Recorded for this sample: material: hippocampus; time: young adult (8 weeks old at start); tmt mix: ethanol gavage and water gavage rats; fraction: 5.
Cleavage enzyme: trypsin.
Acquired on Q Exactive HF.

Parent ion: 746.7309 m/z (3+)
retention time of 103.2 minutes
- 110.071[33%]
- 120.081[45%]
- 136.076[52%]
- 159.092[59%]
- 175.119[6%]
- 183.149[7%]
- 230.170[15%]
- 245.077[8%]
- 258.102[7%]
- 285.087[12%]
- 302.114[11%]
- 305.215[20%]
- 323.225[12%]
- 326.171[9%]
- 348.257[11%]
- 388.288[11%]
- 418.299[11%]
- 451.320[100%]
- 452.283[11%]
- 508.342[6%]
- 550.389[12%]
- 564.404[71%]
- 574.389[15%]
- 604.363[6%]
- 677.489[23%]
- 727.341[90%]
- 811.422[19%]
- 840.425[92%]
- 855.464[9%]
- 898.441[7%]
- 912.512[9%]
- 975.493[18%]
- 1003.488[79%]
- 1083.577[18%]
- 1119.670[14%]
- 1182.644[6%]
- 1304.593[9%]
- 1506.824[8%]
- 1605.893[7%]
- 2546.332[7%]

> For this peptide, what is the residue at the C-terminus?
K = lysine.

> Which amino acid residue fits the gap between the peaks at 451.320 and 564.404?
The gap is 113.084, which matches leucine or isoleucine (L/I), residue mass 113.084.

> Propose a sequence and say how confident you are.
[TMTpro]-FC[Carbamidomethyl]DLYWDEQLLK[TMTpro] 0.99

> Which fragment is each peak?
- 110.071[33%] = ?
- 120.081[45%] = Imm-F
- 136.076[52%] = Imm-Y
- 159.092[59%] = Imm-W
- 175.119[6%] = ?
- 183.149[7%] = ?
- 230.170[15%] = ?
- 245.077[8%] = int(DE)
- 258.102[7%] = ?
- 285.087[12%] = ?
- 302.114[11%] = int(WD)
- 305.215[20%] = whole tag
- 323.225[12%] = ?
- 326.171[9%] = ?
- 348.257[11%] = ?
- 388.288[11%] = ?
- 418.299[11%] = ?
- 451.320[100%] = y1
- 452.283[11%] = b1
- 508.342[6%] = ?
- 550.389[12%] = ?
- 564.404[71%] = y2
- 574.389[15%] = ?
- 604.363[6%] = ?
- 677.489[23%] = y3
- 727.341[90%] = b3
- 811.422[19%] = ?
- 840.425[92%] = b4
- 855.464[9%] = ?
- 898.441[7%] = ?
- 912.512[9%] = ?
- 975.493[18%] = a5
- 1003.488[79%] = b5
- 1083.577[18%] = ?
- 1119.670[14%] = ?
- 1182.644[6%] = ?
- 1304.593[9%] = b7
- 1506.824[8%] = ?
- 1605.893[7%] = ?
- 2546.332[7%] = ?

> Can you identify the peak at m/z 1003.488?
The peak at m/z 1003.488 is assigned to b5, which represents the first 5 residues (FCDLY), charge 1+.

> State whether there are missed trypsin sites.
It has none.

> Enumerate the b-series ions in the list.
b1, b3, b4, b5 and b7.